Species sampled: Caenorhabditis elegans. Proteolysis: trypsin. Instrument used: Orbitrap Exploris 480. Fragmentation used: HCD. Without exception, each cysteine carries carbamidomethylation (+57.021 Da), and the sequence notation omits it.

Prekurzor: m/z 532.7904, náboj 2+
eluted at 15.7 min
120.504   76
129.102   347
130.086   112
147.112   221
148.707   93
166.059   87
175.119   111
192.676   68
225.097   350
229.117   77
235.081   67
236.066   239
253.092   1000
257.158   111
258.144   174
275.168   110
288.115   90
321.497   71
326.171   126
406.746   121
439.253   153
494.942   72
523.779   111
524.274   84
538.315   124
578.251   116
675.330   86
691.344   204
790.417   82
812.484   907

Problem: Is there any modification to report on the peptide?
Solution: Nope.

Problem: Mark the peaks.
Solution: 147.112 is y(1) +K, 275.168 is y(2) +Q, 812.484 is y(7), 406.746 is y(7)++, 253.092 is b(2) +DH, 578.251 is b(5) +PVE, 691.344 is b(6) +I, 790.417 is b(7) +V, 129.102 is y(1)-H2O, 130.086 is y(1)-NH3, 257.158 is y(2)-H2O, 258.144 is y(2)-NH3, 235.081 is b(2)-H2O, 225.097 is a(2), 523.779 is prec-H2O++, 524.274 is prec-NH3++, 229.117 is VE internal, 326.171 is PVE internal, 439.253 is PVEI internal

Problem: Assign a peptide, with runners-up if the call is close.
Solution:
- DHPVEIVQK [0.99]

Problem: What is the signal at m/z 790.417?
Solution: That's b(7) at m/z 790.417, in other words the first 7 residues (DHPVEIV), charge 1+.

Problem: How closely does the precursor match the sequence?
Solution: Calculated m/z: 532.7904; error: 0.0 ppm.

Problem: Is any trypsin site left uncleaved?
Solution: It has none.

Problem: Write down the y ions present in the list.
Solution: y1, y2 and y7.